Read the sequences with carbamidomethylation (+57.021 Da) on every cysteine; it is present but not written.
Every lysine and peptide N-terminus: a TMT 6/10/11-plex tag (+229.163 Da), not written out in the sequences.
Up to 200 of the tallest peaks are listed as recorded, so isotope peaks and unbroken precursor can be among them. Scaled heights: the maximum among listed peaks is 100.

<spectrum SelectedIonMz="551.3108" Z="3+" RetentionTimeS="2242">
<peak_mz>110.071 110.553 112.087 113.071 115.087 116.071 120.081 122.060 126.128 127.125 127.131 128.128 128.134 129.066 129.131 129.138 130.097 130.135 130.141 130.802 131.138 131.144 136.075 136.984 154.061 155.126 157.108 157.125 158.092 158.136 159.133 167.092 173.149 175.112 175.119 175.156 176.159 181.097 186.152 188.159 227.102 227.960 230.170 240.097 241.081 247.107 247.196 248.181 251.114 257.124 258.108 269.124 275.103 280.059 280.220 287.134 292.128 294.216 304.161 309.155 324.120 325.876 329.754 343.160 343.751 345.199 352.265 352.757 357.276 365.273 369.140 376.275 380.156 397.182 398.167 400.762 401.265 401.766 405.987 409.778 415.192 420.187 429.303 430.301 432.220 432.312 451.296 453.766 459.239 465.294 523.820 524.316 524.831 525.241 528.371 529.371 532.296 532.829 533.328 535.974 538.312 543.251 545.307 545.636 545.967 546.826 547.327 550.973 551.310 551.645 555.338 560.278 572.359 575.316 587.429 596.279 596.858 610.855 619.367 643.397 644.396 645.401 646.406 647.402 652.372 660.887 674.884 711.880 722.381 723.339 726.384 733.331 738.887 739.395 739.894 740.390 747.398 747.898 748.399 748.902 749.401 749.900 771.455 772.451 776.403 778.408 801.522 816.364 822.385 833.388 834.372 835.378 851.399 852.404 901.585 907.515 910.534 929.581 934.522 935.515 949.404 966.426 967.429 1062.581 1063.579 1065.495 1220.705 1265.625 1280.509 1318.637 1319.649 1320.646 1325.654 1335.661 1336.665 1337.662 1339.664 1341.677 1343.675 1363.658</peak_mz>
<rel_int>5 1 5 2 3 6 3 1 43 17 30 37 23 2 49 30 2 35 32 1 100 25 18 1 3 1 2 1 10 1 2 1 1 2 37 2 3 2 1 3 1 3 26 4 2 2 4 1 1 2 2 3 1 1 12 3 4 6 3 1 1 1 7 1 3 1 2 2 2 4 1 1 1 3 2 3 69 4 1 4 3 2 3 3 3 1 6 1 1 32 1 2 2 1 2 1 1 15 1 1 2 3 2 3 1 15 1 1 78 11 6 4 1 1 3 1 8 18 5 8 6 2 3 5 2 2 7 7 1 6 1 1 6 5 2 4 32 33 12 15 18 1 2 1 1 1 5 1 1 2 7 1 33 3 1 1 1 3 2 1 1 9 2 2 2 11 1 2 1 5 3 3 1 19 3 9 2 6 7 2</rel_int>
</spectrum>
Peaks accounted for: [(175.119, "y1"), (304.161, "y2"), (432.220, "y3"), (560.278, "y4"), (723.339, "y5"), (851.399, "y6"), (966.426, "y7"), (1065.495, "y8"), (587.429, "b1"), (294.216, "b1 2+"), (343.751, "b2 2+"), (801.522, "b3"), (401.265, "b3 2+"), (929.581, "b4"), (465.294, "b4 2+"), (546.826, "b5 2+"), (1220.705, "b6"), (610.855, "b6 2+"), (674.884, "b7 2+"), (157.108, "y1-H2O"), (158.092, "y1-NH3"), (287.134, "y2-NH3"), (415.192, "y3-NH3"), (543.251, "y4-NH3"), (833.388, "y6-H2O"), (834.372, "y6-NH3"), (949.404, "y7-NH3"), (538.312, "b5-NH3 2+"), (901.585, "a4"), (545.307, "p-H2O 3+"), (551.310, "p 3+"), (240.097, "QE-H2O internal"), (257.124, "QQ internal"), (258.108, "QE internal"), (292.128, "QY internal"), (343.160, "VDQ internal"), (420.187, "QYQ internal"), (112.087, "Imm-R-NH3"), (136.075, "Imm-Y"), (230.170, "whole tag"), (126.128, "tag reporter"), (127.125, "tag reporter"), (127.131, "tag reporter"), (128.128, "tag reporter"), (128.134, "tag reporter"), (129.131, "tag reporter"), (129.138, "tag reporter"), (130.135, "tag reporter"), (130.141, "tag reporter"), (131.138, "tag reporter"), (131.144, "tag reporter"), (401.766, "b3 2+ isotope"), (547.327, "b5 2+ isotope"), (551.645, "p 3+ isotope"), (835.378, "y6-NH3 isotope"), (852.404, "y6 isotope"), (967.429, "y7 isotope")]
Sequence: KVDQYQQER (0.99)
Modified residues: only the fixed ones; Monoisotopic mass: 1650.9095 Da; Cleavages seen: 8 of 8; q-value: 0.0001; Source protein: Centrocortin, isoform A (Cen, Q9VIK6); Species: Drosophila melanogaster; Neutral mass: 1650.911 Da

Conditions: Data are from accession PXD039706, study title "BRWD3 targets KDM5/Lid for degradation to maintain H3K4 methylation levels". Source organism: Drosophila melanogaster. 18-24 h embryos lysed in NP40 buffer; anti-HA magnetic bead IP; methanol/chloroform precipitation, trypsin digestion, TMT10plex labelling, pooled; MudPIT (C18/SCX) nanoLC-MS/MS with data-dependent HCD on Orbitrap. Enzyme: trypsin. MS instrument: Orbitrap Fusion | fragmentation: HCD.